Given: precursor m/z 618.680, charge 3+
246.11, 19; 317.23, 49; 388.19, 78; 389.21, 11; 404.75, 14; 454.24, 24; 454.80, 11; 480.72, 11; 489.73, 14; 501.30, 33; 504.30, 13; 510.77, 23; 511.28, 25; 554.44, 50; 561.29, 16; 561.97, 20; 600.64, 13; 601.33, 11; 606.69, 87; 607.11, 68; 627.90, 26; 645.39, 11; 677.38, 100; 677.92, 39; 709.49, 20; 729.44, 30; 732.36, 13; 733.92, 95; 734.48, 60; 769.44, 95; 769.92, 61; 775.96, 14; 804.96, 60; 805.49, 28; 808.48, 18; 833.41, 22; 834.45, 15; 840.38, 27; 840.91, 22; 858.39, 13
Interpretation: [+304.2071]-FASVVSTEEVLAAAR
Confidence in the match: 99%
Other contenders: none found
Modified residues: a TMTpro tag on the N-terminus | Calculated mass: 1853.0219 Da | Share of listed intensity explained: 52% | Cleavages seen: 10 of 14 | Order not fixed by the main ion series: F1-V4, A14-R15
Ions assigned: {"677.38": "b10(2+)", "733.92": "b11(2+)", "769.44": "b12(2+)", "388.19": "y4", "804.96": "b13(2+)", "554.44": "b8-18(2+)", "317.23": "y3", "501.30": "y5", "729.44": "y7", "627.90": "b9(2+)", "709.49": "b4", "246.11": "y2", "808.48": "b5", "858.39": "y8", "480.72": "y9(2+)", "389.21": "y4 isotope"}

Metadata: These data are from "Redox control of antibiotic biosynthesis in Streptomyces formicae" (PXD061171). The sample was prepared from Streptomyces formicae. The sample: material: whole-cell biomass; medium: SFM agar; time: 5 days growth. Digestion was done with trypsin. Instrument = Orbitrap Eclipse; fragmentation = CID. Fragment tolerance: 0.5 m/z.